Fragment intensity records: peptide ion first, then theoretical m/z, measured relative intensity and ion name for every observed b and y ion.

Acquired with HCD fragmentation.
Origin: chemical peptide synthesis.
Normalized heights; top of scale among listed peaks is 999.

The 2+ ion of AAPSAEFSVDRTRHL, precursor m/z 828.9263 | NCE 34
240.134 140 b3
269.161 391 y2
565.807 369 y9²⁺
682.411 422 y5
694.849 592 b13²⁺
757.889 999 y13²⁺
763.379 549 b14²⁺
793.408 275 y14²⁺
797.438 825 y6

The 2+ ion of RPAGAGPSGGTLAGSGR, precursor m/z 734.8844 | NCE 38
175.119 485 y1
232.140 110 y2
254.161 54 b2
319.172 49 y3
325.198 67 b3
376.194 196 y4
376.196 196 b9²⁺
382.220 89 b4
404.707 93 b10²⁺
447.231 143 y5
453.257 106 b5
455.230 170 b11²⁺
480.249 50 y11²⁺
510.278 139 b6
511.773 69 b12²⁺
547.291 41 b13²⁺
560.315 83 y6
575.802 43 b14²⁺
656.834 136 y16²⁺
661.363 59 y7
694.363 98 b8
718.384 100 y8
751.385 121 b9
775.406 216 y9
808.406 142 b10
862.438 106 y10
909.454 504 b11
959.490 324 y11
1016.512 411 y12
1022.538 203 b12
1087.549 162 y13
1093.575 194 b13
1144.571 382 y14
1150.596 151 b14
1215.608 308 y15
1237.628 72 b15
1294.650 267 b16
1312.660 999 y16

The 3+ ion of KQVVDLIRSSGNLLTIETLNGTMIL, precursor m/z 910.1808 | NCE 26
132.102 183 y1
245.186 847 y2
649.365 211 b12²⁺
705.907 421 b13²⁺
762.449 947 b14²⁺
812.973 924 b15²⁺
869.515 827 b16²⁺
934.036 999 b17²⁺
984.560 921 b18²⁺
1041.102 611 b19²⁺
1098.123 517 b20²⁺
1126.634 213 b21²⁺
1177.158 616 b22²⁺
1242.678 585 b23²⁺

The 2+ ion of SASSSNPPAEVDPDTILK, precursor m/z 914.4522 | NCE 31
147.113 49 y1
159.076 52 b2
246.108 42 b3
260.197 57 y2
333.140 16 b4
373.281 20 y3
420.173 15 b5
474.329 49 y4
534.215 50 b6
599.322 90 y11²⁺
631.268 28 b7
647.848 999 y12²⁺
686.408 365 y6
704.870 14 y13²⁺
801.435 103 y7
900.504 83 y8
928.401 15 b10
1029.546 62 y9
1100.583 52 y10
1197.636 288 y11
1294.689 676 y12
1408.732 43 y13
1495.764 25 y14

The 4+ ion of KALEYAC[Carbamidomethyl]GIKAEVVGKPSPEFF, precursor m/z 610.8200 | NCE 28
166.086 999 y1
313.155 436 y2
313.223 39 b3
603.321 66 b11²⁺
605.329 131 b5
605.666 41 b17³⁺
634.677 38 b18³⁺
653.838 54 y12²⁺
667.842 162 b12²⁺
676.366 60 b6
710.042 793 b20³⁺
717.376 228 b13²⁺
717.885 142 y13²⁺
759.065 332 b21³⁺
766.911 141 b14²⁺
795.421 64 b15²⁺
859.469 102 b16²⁺
908.451 99 y8
1006.503 139 b9
1007.520 76 y9

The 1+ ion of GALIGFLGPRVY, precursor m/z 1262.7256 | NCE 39
129.066 28 b2
182.081 22 y1
242.150 999 b3
281.150 59 y2
355.234 125 b4
412.255 294 b5
437.251 32 y3
534.303 169 y4
559.324 224 b6
591.325 191 y5
672.408 26 b7
704.409 88 y6
729.429 24 b8
851.477 34 y7
908.499 53 y8
982.583 159 b10
1021.583 36 y9
1081.652 17 b11
1134.667 13 y10
1205.704 10 y11